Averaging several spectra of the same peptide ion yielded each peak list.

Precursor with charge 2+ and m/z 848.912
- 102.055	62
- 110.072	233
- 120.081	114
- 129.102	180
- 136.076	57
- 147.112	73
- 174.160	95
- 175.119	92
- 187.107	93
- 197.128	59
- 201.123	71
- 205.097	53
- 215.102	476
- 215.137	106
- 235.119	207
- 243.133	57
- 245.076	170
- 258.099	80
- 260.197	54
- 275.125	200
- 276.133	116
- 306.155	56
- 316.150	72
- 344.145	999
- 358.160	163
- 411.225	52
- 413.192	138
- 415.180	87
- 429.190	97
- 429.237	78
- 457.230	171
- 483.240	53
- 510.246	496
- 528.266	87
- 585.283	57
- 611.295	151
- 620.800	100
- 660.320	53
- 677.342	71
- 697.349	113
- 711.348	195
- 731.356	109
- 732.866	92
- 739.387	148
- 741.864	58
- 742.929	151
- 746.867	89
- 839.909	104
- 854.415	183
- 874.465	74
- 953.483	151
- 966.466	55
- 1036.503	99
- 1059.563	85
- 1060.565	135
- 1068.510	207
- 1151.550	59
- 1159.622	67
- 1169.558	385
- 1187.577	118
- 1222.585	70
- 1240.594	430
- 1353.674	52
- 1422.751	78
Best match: VDEIATDVDKTPHAW
P(correct): 99%
Also possible: none in contention
Modified residues: none; Calculated monoisotopic mass: 1695.8104 Da; Protein: Aspartate carbamoyltransferase catalytic subunit (pyrB, P0A786); Location: 271-285; Taxon: Escherichia coli
Peak identities: 344.145 (b(3)); 510.246 (y(4)); 215.102 (b(2)); 1240.594 (y(11)); 1169.558 (y(10)); 110.072 (H immonium); 1068.510 (y(9)); 235.119 (int. PH); 711.348 (b(13)++); 854.415 (y(7)); 457.230 (b(4)); 245.076 (int. DE); 358.160 (int. DEI); 953.483 (y(8)); 611.295 (y(5)); 739.387 (y(6)); 413.192 (y(3)); 1187.577 (b(11)); 276.133 (y(2)); 215.137 (int. EI-CO); 839.909 (precursor-H2O++); 620.800 (y(11)++); 429.190 (int. DEIA); 187.107 (a(2)); 746.867 (b(14)++); 528.266 (b(5)); 429.237 (a(4)); 316.150 (a(3)); 677.342 (y(12)++); 1222.585 (y(11)-H2O); 102.055 (E immonium); 1151.550 (y(10)-H2O); 741.864 (y(13)++); 243.133 (int. EI); 585.283 (y(10)++); 306.155 (int. PHA); 205.097 (y(1)); 1353.674 (y(12))

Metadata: Derived from Escherichia coli. Method used for fragmentation: HCD.